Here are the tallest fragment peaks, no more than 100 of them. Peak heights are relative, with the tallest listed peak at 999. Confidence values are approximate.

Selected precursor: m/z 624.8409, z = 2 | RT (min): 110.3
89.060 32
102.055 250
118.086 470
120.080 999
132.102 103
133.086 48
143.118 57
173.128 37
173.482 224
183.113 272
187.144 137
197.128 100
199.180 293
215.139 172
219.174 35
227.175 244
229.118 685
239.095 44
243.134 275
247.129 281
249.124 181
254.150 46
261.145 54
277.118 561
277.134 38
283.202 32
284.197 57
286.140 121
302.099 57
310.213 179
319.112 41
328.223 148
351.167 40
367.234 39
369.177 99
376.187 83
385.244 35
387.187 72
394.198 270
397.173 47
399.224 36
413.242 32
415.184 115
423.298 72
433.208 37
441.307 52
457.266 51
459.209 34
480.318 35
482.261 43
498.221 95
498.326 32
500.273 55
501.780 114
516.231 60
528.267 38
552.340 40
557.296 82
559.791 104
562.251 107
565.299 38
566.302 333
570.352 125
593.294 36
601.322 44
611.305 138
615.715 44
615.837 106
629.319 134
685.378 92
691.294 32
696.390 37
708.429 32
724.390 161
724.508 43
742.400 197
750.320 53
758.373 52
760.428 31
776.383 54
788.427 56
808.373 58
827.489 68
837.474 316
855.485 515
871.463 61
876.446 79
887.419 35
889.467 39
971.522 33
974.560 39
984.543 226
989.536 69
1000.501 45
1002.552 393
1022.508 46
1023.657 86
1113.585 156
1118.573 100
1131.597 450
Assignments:
102.055,immonium E
118.086,y1
120.080,immonium F
187.144,int. LT-CO
197.128,int. LT-H2O
199.180,a2
215.139,int. LT
227.175,b2
229.118,y2-H2O
243.134,int. IE
247.129,y2
249.124,int. FE-CO
277.118,int. FE
286.140,int. DGI
302.099,int. EDG
310.213,b3-H2O
328.223,b3
376.187,y3-H2O
394.198,y3
415.184,int. IEDG
423.298,b4-H2O
433.208,int. DGIF
441.307,b4
457.266,int. LTIE
459.209,int. TIED
552.340,b5-H2O
570.352,b5
615.837,p-H2O++
685.378,b6
724.390,b7-H2O
742.400,b7
808.373,y7
827.489,a8
837.474,b8-H2O
855.485,b8
974.560,a9
984.543,b9-H2O
1002.552,b9
1022.508,y9
1113.585,b10-H2O
1131.597,b10
Putative peptide: ILTIEDGIFEV (99%)
Modified residues: none | Formula: C58H93N11O19 | Precursor error: +1.9 ppm | Share of listed intensity explained: 69% | Bonds covered: 9 of 10 | Neutral mass: 1247.667 Da
Probable co-eluting peptide: LLGELPRLLLL/2 at m/z 625.42, with y1 132.102, b3 284.197, b4 413.242, y6 724.508, y9 1023.657

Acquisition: The origin of the sample is Homo sapiens. Conditions of this sample: run type: fraction series; strain: SK-N-MC expressing HLA-A*02:01; material: cells; health: Ewing sarcoma; treatment: interferon gamma; dose: 100 IU/mL; time: 24 h; extract: HLA class I peptides (bb7.2 immunoprecipitation); fraction: 1. The spectra come from peptides that were not subjected to protease digestion. Peptides were fragmented with HCD and the spectra were recorded on Orbitrap Fusion.